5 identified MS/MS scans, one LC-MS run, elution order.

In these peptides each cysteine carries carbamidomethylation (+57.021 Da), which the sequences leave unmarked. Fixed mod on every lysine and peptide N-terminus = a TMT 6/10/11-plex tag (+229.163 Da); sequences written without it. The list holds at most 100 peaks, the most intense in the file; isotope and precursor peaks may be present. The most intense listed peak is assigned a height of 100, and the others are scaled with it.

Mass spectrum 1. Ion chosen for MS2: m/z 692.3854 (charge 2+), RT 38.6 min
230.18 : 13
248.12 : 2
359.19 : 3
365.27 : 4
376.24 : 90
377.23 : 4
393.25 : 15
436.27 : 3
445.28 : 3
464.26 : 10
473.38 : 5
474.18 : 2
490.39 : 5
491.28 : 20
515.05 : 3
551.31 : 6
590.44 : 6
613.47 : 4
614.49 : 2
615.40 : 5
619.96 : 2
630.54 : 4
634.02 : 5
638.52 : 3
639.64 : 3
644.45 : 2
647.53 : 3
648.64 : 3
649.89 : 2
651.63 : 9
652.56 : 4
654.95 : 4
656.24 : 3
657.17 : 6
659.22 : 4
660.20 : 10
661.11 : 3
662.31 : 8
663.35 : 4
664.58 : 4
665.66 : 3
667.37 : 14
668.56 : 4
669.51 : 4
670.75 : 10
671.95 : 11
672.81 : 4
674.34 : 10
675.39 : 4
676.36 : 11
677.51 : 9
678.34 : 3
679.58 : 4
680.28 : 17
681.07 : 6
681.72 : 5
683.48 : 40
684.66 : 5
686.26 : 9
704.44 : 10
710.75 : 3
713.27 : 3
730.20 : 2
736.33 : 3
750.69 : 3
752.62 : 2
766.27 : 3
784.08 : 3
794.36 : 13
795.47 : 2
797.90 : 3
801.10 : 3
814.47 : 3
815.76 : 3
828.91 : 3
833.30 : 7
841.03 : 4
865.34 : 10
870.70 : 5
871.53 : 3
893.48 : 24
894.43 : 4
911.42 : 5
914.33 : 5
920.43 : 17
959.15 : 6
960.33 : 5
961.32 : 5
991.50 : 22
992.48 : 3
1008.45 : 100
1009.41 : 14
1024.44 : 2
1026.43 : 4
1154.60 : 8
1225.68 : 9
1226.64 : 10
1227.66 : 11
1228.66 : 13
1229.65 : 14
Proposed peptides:
#1 YASENVN[Deamidated]K - 99%
Order not fixed by the main ion series: none
What each peak is:
- 376.24: y1
- 491.28: y2
- 590.44: y3
- 704.44: y4
- 920.43: y6
- 991.50: y7
- 393.25: b1
- 464.26: b2
- 551.31: b3
- 680.28: b4
- 794.36: b5
- 893.48: b6
- 1008.45: b7
- 359.19: y1-NH3
- 662.31: b4-H2O
- 365.27: a1
- 436.27: a2
- 683.48: p-H2O^2
- 377.23: y1 13C
- 663.35: b4-H2O 13C
- 795.47: b5 13C
- 894.43: b6 13C
- 992.48: y7 13C
- 1009.41: b7 13C

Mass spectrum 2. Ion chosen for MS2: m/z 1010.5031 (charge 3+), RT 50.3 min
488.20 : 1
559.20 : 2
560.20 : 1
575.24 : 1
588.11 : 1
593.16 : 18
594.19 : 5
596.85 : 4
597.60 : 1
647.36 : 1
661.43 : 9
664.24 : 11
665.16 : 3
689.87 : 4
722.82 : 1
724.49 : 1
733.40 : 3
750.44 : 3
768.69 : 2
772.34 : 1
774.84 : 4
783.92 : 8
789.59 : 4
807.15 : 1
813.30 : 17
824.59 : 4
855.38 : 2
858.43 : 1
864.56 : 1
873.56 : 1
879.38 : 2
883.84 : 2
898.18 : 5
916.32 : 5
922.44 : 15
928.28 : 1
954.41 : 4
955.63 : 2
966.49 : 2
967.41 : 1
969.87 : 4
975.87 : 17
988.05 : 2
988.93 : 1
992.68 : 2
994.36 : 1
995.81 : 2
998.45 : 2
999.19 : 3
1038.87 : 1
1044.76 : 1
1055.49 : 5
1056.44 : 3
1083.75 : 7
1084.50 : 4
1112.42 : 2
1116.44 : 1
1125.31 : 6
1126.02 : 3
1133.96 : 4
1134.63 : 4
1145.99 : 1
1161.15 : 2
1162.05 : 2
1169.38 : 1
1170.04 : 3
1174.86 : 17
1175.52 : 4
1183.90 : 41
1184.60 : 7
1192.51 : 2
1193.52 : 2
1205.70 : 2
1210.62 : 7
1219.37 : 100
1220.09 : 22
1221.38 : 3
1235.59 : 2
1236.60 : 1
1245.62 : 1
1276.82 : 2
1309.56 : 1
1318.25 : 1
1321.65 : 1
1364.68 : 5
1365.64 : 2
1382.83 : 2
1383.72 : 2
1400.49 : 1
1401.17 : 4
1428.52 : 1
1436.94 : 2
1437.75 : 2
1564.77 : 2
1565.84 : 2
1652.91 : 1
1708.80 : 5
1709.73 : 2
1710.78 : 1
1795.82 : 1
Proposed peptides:
#1 SYSCQVTHEGSTVE[Methyl]KTVAPTECS - 90%
Order not fixed by the main ion series: S1-Q5, E14-K15, P19-E21
What each peak is:
- 593.16: y5
- 664.24: y6
- 1364.68: y10
- 1708.80: y14
- 988.05: y16^2
- 855.38: b5
- 954.41: b6
- 1055.49: b7
- 596.85: b8^2
- 661.43: b9^2
- 689.87: b10^2
- 733.40: b11^2
- 783.92: b12^2
- 1083.75: b15^2
- 1133.96: b16^2
- 1183.90: b17^2
- 1219.37: b18^2
- 813.30: b18^3
- 1382.83: b21^2
- 922.44: b21^3
- 975.87: b22^3
- 1175.52: b8-NH3
- 1174.86: b17-H2O^2
- 594.19: y5 13C
- 665.16: y6 13C
- 1056.44: b7 13C
- 1365.64: y10 13C
- 1709.73: y14 13C

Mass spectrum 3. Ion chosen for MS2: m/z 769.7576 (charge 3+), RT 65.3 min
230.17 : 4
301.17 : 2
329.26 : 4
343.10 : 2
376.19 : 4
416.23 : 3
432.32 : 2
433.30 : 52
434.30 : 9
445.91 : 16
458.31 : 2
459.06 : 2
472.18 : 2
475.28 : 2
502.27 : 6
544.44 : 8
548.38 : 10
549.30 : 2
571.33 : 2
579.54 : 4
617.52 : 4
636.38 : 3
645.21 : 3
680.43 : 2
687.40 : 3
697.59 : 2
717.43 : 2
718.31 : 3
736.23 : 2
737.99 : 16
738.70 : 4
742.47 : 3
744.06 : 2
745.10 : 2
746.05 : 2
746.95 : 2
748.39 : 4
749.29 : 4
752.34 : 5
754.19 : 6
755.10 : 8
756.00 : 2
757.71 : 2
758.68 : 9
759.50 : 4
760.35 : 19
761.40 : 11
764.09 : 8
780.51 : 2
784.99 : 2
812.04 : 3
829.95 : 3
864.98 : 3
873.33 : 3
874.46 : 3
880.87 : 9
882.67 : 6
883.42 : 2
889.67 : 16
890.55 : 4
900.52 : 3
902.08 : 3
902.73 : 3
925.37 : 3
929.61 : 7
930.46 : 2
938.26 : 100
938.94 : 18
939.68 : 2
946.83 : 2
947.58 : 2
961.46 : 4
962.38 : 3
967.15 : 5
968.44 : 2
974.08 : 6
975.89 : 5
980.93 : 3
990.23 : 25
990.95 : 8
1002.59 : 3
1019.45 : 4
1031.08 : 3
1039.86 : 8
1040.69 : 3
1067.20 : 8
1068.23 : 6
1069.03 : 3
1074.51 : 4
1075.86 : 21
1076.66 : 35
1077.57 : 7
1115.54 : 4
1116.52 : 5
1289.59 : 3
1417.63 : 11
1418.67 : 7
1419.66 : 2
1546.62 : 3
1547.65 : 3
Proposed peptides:
#1 VSQTDNSITLEWRN[Deamidated]GK - 99%
Order not fixed by the main ion series: S2-Q3, T4-D5, T9-L10, W12-R13
What each peak is:
- 376.19: y1
- 433.30: y2
- 548.38: y3
- 445.91: y5^2
- 1019.45: y6
- 717.43: y10^2
- 882.67: y13^2
- 990.23: y15^2
- 329.26: b1
- 544.44: b3
- 760.35: b5
- 874.46: b6
- 961.46: b7
- 1074.51: b8
- 1417.63: b11
- 880.87: b13^2
- 938.26: b14^2
- 764.09: p-H2O^3
- 434.30: y2 13C
- 549.30: y3 13C
- 761.40: b5 13C
- 962.38: b7 13C
- 1418.67: b11 13C

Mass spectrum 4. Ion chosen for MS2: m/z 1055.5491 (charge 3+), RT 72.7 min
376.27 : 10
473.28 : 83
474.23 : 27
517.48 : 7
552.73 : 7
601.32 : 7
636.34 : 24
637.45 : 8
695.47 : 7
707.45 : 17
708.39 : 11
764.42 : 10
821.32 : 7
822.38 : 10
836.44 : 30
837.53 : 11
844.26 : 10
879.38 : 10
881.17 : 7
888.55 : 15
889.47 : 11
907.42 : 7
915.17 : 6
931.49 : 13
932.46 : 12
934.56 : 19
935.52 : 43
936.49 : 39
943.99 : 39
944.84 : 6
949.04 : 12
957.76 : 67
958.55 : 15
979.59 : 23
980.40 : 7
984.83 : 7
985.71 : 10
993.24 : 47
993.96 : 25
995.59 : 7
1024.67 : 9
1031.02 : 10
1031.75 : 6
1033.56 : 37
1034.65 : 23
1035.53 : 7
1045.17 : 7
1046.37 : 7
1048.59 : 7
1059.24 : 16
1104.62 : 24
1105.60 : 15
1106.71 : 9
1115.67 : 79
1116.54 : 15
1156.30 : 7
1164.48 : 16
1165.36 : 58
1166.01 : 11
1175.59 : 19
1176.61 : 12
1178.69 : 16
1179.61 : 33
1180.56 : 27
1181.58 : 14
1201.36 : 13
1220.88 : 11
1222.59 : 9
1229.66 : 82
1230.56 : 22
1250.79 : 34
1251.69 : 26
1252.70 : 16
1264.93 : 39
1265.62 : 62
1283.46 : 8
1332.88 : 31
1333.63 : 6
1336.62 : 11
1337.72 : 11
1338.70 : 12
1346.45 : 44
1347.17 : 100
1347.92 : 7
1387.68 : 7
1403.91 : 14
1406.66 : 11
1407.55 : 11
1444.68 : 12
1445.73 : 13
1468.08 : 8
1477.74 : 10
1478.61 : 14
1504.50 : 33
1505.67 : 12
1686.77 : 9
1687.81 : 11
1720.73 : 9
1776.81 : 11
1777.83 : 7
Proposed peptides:
#1 EGGQYGLVAACAAGGQ[Deamidated]GHAMIVEAYPK - 85%
Order not fixed by the main ion series: G2-Q4, C11-A12, G14-Q16, Y25-P26
What each peak is:
- 376.27: y1
- 636.34: y3
- 707.45: y4
- 836.44: y5
- 935.52: y6
- 1048.59: y7
- 1179.61: y8
- 1250.79: y9
- 1387.68: y10
- 1444.68: y11
- 1687.81: y14
- 995.59: y17^2
- 1031.02: y18^2
- 1201.36: y22^2
- 1403.91: y26^2
- 601.32: b4
- 764.42: b5
- 821.32: b6
- 934.56: b7
- 1033.56: b8
- 1104.62: b9
- 1175.59: b10
- 1406.66: b12
- 1477.74: b13
- 1720.73: b16
- 1777.83: b17
- 957.76: b18^2
- 993.24: b19^2
- 1059.24: b20^2
- 1115.67: b21^2
- 1165.36: b22^2
- 1229.66: b23^2
- 1264.93: b24^2
- 949.04: b18-H2O^2
- 473.28: y2 or b3
- 1346.45: b25^2 or y24^2
- 637.45: y3 13C
- 837.53: y5 13C
- 1034.65: b8 13C
- 1105.60: b9 13C
- 1176.61: b10 13C
- 1180.56: y8 13C
- 1251.69: y9 13C
- 1407.55: b12 13C
- 1445.73: y11 13C

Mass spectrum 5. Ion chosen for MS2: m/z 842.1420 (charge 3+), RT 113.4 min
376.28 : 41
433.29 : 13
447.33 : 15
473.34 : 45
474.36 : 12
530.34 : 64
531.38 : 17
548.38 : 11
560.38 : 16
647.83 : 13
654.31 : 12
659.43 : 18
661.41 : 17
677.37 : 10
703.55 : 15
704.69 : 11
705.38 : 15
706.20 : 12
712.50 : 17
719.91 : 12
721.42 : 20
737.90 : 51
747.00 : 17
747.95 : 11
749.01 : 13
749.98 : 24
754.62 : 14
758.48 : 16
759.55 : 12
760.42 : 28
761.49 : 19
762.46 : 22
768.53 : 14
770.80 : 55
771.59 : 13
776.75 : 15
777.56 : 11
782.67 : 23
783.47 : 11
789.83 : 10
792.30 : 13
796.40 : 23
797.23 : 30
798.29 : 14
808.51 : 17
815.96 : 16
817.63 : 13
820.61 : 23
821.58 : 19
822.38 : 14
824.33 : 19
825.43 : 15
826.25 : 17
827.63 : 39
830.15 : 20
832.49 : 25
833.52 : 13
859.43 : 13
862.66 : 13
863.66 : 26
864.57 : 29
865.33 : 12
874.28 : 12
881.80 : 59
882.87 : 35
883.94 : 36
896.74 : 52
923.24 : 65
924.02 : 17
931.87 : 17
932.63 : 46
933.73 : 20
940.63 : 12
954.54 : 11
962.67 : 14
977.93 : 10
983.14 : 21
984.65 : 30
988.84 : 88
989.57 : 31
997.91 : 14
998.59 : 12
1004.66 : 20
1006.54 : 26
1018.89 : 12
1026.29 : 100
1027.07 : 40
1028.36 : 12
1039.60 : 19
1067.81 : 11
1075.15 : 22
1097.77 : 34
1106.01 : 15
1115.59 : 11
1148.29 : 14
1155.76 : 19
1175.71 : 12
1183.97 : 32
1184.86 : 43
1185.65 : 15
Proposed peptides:
#1 TWGADVINMTTVPEVVLAK plus a sodium ion in place of a proton (+21.982 Da), site not determined - 90%
What each peak is:
- 376.28: y1
- 447.33: y2
- 560.38: y3
- 659.43: y4
- 758.48: y5
- 1006.54: y7
- 654.31: y10^2
- 719.91: y11^2
- 940.63: y15^2
- 1004.66: y17^2
- 1097.77: y18^2
- 760.42: b5
- 859.43: b6
- 808.51: b13^2
- 883.94: b14^2
- 983.14: b16^2
- 1039.60: b17^2
- 1075.15: b18^2
- 954.54: b7-H2O

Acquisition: The sample originates from Homo sapiens. Conditions of this sample: material: formalin-fixed paraffin-embedded tumour tissue; clinical group: soft tissue sarcoma; mixed: 10 sarcoma patient samples plus pooled reference; fraction: high-pH fraction 04. Protein digestion was performed with trypsin. Spectra from Orbitrap Fusion Lumos, fragmentation method CID. The fragment scans are low resolution (about ±0.5 m/z).